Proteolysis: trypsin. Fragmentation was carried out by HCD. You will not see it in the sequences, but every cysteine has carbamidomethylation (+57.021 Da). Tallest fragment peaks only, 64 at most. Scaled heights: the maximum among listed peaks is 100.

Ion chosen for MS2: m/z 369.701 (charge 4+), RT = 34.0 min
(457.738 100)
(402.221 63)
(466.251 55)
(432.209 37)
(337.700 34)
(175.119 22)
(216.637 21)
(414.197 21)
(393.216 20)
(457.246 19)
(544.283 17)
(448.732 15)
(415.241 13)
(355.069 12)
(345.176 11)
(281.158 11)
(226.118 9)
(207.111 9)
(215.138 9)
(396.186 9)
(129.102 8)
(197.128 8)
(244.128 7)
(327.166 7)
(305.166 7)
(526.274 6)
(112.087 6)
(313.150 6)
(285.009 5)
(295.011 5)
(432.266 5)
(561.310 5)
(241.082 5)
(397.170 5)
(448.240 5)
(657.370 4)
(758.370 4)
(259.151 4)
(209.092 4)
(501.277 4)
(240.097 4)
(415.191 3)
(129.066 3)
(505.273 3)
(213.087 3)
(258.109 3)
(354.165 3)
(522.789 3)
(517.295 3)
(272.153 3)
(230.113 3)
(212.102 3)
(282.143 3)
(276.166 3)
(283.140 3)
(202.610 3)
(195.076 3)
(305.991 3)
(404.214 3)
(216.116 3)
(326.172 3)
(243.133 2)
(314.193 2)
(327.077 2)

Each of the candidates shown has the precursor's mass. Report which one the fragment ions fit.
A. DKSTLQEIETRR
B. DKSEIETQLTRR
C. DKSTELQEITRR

Final answer: A, DKSTLQEIETRR. Matched ions (b and y): 11 for A, 4 for B and 7 for C.

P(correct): 99%
Peak annotations: {"y1": 175.119, "y3": 432.266, "y3(2+)": 216.637, "y4": 561.310, "y4(2+)": 281.158, "y5(2+)": 337.700, "y6(2+)": 402.221, "y7(2+)": 466.251, "y8(2+)": 522.789, "b2": 244.128, "b4": 432.209, "y2-17": 314.193, "y3-17": 415.241, "y4-17": 544.283, "y4-18(2+)": 272.153, "y5-17": 657.370, "y6-18(2+)": 393.216, "y7-18(2+)": 457.246, "y7-17(2+)": 457.738, "b2-18": 226.118, "b3-18": 313.150, "b4-18": 414.197, "a4": 404.214, "int. TL-18": 197.128, "int. TL": 215.138, "int. QE-28": 230.113, "int. QE-18": 240.097, "int. EI": 243.133, "int. QE": 258.109, "imm. R-17": 112.087}